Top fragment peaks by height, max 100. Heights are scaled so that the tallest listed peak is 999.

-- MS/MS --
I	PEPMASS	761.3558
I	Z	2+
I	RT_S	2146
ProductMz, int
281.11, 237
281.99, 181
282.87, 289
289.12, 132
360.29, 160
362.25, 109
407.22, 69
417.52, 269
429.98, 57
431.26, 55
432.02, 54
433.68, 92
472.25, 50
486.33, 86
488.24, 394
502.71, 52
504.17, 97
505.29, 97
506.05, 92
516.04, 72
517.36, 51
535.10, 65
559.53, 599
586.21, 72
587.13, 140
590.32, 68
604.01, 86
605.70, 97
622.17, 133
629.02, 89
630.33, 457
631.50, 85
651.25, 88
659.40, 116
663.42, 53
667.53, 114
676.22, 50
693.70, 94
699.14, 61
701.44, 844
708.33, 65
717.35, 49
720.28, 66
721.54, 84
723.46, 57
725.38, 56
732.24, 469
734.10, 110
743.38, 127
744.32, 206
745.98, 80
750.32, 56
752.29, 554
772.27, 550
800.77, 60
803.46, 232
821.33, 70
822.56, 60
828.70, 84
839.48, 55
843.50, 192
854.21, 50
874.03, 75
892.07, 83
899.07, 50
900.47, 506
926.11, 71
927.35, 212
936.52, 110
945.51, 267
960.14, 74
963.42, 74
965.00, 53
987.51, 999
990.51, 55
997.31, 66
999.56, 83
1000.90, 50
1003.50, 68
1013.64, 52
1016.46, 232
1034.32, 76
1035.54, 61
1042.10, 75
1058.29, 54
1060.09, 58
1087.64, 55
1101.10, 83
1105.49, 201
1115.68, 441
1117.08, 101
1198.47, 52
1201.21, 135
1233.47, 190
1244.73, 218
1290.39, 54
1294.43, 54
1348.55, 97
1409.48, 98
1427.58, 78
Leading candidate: YGGEGASGAAAAAAGAGGR
P(correct): 0.99
PTMs: none | Formula: C61H96N22O24 | Intensity explained: 58% | Backbone bonds with an ion: 13 of 18 | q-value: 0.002 | Source protein: Major ampullate spidroin 3C variant 1 (MaSp3C1, A0A8X6USJ2) | Organism: Nephila pilipes | Cleavage: one end was not made by the enzyme
Assigned peaks: y3 (289.12) | y4 (360.29) | b4 (407.22) | y6 (488.24) | b6-H2O (517.36) | b6 (535.10) | y7 (559.53) | b7 (622.17) | y8 (630.33) | y8 iso1 (631.50) | a8 or y17 2+ (651.25) | y9 (701.44) | b9-H2O (732.24) | b9 (750.32) | precursor-H2O 2+ (752.29) | y10 (772.27) | b10-H2O (803.46) | b10 (821.33) | y11 (843.50) | y12 (900.47) | b12-H2O (945.51) | b12 (963.42) | y13 (987.51) | b13-H2O (1016.46) | b13 (1034.32) | b14-H2O (1087.64) | b14 (1105.49) | y15 (1115.68) | b16 (1233.47) | y16 (1244.73)

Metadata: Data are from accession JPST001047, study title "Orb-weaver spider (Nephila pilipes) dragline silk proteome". Organism of origin: Nephila pilipes. Conditions of this sample: material: dragline silk. Digestion of the proteins employed trypsin. The peptides were measured on LTQ Orbitrap. Fragment masses are of low resolution, good to about 0.5 m/z.